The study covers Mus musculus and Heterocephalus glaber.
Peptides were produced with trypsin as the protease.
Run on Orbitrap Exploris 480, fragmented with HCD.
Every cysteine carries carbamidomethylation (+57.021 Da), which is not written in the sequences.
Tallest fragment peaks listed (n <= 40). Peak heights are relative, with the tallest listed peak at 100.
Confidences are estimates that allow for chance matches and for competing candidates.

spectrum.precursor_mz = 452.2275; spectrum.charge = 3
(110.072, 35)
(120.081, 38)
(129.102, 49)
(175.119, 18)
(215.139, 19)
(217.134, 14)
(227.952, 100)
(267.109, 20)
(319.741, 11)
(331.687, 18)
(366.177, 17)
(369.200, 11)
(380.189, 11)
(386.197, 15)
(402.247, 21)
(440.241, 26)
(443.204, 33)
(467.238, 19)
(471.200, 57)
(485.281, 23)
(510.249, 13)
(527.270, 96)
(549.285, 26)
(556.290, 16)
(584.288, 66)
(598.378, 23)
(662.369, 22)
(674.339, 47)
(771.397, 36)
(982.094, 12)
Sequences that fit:
- HEGFIPFSAGHR (99%)
Calculated mass: 1353.6578 Da; Precursor mass error: +2.1 ppm; Intensity explained: 56%; Bond coverage: 8 of 11; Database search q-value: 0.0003; Observed mass: 1353.661 Da; Residues whose order the peaks leave open: H1-E2, G3-F4, G10-H11
Fragment ions:
* 110.072 = immonium H
* 120.081 = immonium F
* 175.119 = y1
* 267.109 = b2
* 369.200 = y3
* 386.197 = y7^2
* 440.241 = y4
* 443.204 = a4
* 471.200 = b4
* 527.270 = y5
* 556.290 = a5
* 584.288 = b5
* 674.339 = y6
* 771.397 = y7